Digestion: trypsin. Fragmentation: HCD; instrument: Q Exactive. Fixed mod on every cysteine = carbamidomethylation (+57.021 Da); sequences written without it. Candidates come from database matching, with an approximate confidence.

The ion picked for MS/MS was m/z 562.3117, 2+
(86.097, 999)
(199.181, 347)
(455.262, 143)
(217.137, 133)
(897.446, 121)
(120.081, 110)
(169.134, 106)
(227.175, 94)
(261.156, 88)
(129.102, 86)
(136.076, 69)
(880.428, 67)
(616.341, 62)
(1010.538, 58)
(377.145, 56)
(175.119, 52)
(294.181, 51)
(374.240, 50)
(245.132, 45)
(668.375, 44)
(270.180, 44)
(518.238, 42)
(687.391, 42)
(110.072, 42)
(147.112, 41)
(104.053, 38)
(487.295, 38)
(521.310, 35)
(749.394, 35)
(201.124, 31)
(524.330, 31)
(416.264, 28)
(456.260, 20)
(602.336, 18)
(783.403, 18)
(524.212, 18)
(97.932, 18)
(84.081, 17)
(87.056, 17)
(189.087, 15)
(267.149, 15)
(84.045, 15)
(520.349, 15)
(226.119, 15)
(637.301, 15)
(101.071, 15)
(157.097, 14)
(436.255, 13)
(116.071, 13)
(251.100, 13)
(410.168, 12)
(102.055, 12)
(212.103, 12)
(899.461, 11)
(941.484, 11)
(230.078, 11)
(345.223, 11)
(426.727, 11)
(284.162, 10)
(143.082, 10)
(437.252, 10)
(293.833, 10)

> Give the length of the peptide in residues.
Length: 9 residues.

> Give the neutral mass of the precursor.
1122.609 Da, where the mass equals 2 times (m/z − 1.00728).

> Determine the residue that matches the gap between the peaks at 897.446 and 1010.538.
Spacing 113.092 -> leucine or isoleucine (L/I), residue mass 113.084.

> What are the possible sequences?
1. ILNDFFLNK (0.99)

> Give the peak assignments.
| m/z | ion |
|---|---|
| 84.08 | imm K-NH3 |
| 86.10 | imm L/I |
| 87.06 | imm N |
| 120.08 | imm F |
| 129.10 | y1-H2O |
| 147.11 | y1 |
| 199.18 | a2 |
| 227.18 | b2 |
| 230.08 | int. ND |
| 261.16 | y2 |
| 374.24 | y3 |
| 377.15 | int. NDF |
| 410.17 | int. DFF |
| 521.31 | y4 |
| 524.21 | int. NDFF |
| 668.38 | y5 |
| 783.40 | y6 |
| 880.43 | y7-NH3 |
| 897.45 | y7 |
| 1010.54 | y8 |

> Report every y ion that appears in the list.
y1, y2, y3, y4, y5, y6, y7 and y8.